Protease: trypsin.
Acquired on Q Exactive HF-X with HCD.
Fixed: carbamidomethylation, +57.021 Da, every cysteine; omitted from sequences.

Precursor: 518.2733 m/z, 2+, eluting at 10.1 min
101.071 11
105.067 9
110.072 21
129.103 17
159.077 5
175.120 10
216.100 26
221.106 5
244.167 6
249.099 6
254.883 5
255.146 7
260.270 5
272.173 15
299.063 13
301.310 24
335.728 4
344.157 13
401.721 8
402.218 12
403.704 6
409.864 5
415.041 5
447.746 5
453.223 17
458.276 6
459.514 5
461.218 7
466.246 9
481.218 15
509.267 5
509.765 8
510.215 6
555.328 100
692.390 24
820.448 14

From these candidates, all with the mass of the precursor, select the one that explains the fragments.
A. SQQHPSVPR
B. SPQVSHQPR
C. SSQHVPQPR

A

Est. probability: 0.99
Ion assignments: 175.120: y1, 272.173: y2, 458.276: y4, 555.328: y5, 692.390: y6, 820.448: y7, 216.100: b2, 344.157: b3, 481.218: b4, 255.146: y2-NH3, 401.721: y7-H2O 2+, 402.218: y7-NH3 2+, 466.246: y8-NH3 2+, 453.223: a4, 509.267: prec-H2O 2+, 509.765: prec-NH3 2+, 101.071: immonium Q, 110.072: immonium H